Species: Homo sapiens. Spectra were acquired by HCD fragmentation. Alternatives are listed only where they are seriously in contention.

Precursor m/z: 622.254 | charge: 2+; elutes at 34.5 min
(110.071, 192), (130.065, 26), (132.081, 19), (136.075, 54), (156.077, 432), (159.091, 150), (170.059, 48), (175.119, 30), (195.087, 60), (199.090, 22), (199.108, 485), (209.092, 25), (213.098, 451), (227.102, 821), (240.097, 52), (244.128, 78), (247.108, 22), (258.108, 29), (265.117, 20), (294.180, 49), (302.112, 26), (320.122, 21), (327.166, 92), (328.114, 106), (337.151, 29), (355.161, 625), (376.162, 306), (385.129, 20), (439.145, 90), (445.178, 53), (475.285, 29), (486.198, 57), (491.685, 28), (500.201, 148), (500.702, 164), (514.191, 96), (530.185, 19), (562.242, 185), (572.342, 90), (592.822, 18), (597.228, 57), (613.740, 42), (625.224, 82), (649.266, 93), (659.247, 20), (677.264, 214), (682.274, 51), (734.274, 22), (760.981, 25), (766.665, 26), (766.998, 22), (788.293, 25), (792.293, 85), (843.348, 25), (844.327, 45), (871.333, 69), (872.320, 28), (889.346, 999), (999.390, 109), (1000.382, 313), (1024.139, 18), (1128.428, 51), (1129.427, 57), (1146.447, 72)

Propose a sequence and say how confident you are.
PEQPDDWYGH
Confidence: firm

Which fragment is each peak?
889.346 y7
227.102 b2
355.161 b3
199.108 a2
213.098 y2
156.077 y1
1000.382 y8-NH3
376.162 y3
677.264 y5
110.071 immonium H
562.242 y4
500.702 y8-H2O²⁺+i
159.091 immonium W
500.201 y8-H2O²⁺
999.390 y8-H2O
328.114 PDD internal
514.191 PDDW internal
327.166 a3
792.293 y6
1146.447 y9
871.333 y7-H2O
195.087 y2-H2O
1129.427 y9-NH3
136.075 immonium Y
445.178 y7²⁺
240.097 EQ-H2O internal
682.274 b6
1128.428 y9-H2O
613.740 prec-NH3²⁺
258.108 EQ internal
337.151 b3-H2O
302.112 DW internal
209.092 b2-H2O
734.274 PDDWYG internal

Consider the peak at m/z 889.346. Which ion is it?
It is y7 at m/z 889.346: the last 7 residues (PDDWYGH), charge 1+.

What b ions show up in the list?
b2, b3 and b6.